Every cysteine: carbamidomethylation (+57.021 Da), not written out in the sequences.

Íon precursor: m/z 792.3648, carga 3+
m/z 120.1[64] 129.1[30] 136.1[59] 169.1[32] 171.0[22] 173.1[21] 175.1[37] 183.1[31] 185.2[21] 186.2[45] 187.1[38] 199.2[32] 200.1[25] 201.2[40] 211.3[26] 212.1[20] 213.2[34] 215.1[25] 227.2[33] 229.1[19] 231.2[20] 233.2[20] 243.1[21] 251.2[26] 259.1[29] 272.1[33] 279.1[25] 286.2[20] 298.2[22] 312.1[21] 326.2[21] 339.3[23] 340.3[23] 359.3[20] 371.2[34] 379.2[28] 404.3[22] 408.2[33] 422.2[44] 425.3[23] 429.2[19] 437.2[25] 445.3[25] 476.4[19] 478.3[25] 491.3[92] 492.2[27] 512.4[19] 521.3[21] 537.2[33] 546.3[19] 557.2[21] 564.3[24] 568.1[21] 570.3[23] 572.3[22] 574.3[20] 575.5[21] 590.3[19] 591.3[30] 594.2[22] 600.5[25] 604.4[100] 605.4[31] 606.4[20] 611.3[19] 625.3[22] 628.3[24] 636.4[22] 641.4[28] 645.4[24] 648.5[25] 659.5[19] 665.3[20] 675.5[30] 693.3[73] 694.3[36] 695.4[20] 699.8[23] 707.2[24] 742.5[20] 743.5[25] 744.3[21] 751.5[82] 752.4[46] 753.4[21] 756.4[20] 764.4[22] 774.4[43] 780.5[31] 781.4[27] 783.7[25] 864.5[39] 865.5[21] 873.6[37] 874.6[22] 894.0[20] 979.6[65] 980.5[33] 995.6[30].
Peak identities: imm F 120.1, b2-NH3 169.1, y1 175.1, b2 186.2, y2-NH3 286.2, y3 404.3, y4 491.3, y4 iso1 492.2, b6-NH3 557.2, b6 574.3, b12-H3PO4^2 600.5, y5 604.4, y5 iso1 605.4, y6 751.5, y6 iso1 752.4, b14^2 or b8-NH3 756.4, y7 864.5, y7 iso1 865.5, b17-H3PO4^2 894.0, y8 979.6, y8 iso1 980.5
Rank 1: ANSEGDAQTLT[+79.9663]EVDLFISTQR, possible / ANSEGDAQT[+79.9663]LTEVDLFISTQR, unlikely
These differ only in where the modification sits.
Protein's organism: Homo sapiens

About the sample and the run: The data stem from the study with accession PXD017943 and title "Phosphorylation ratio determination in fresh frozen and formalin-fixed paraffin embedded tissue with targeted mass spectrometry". Origin (species): Homo sapiens. Conditions of this sample: material: fresh frozen brain tissue; clinical group: normal brain. Acquisition instrument: Orbitrap Fusion Lumos. Fragment m/z values are accurate only to about 0.5.